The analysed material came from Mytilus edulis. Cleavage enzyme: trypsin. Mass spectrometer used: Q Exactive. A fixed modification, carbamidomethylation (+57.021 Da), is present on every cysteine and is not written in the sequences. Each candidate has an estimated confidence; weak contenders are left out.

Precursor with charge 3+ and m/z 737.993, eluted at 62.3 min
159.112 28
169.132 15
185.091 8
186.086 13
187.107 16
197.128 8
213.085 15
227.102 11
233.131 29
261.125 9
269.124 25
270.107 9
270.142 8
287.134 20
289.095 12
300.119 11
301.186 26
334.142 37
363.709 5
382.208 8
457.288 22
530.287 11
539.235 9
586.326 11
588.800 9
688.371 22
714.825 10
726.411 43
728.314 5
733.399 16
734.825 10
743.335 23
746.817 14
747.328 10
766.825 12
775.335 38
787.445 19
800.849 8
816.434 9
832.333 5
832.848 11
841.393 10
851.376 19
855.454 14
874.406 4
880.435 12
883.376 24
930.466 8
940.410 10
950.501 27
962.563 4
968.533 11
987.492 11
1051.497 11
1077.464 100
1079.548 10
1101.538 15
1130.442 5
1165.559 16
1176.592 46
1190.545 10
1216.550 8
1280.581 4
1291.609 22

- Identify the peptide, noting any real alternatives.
  - SVM[Oxidation]ITDGPDDNGNM[Oxidation]FERPGK (very strong)

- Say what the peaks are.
  301.186  y3
457.288  y4
586.326  y5
733.399  y6
880.435  y7
1051.497  y9
1280.581  y11
746.817  y13^2+
775.335  y14^2+
832.848  y15^2+
883.376  y16^2+
187.107  b2
334.142  b3
816.434  y7-CH4SO
987.492  y9-CH4SO
1101.538  y10-CH4SO
714.825  y13-CH4SO^2+
743.335  y14-CH4SO^2+
766.825  y14-NH3^2+
800.849  y15-CH4SO^2+
851.376  y16-CH4SO^2+
270.142  b3-CH4SO
159.112  a2
270.107  DGP internal

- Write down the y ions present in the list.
  y3, y4, y5, y6, y7, y9, y11, y13, y14, y15 and y16.

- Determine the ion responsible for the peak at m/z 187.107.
  The ion at m/z 187.107 is b2, corresponding to the first 2 residues (SV), charge 1+.

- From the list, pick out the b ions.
  b2 and b3.

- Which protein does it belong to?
  CYC1 (MEDL_29731, A0A8S3S9P6), residues 131 to 150.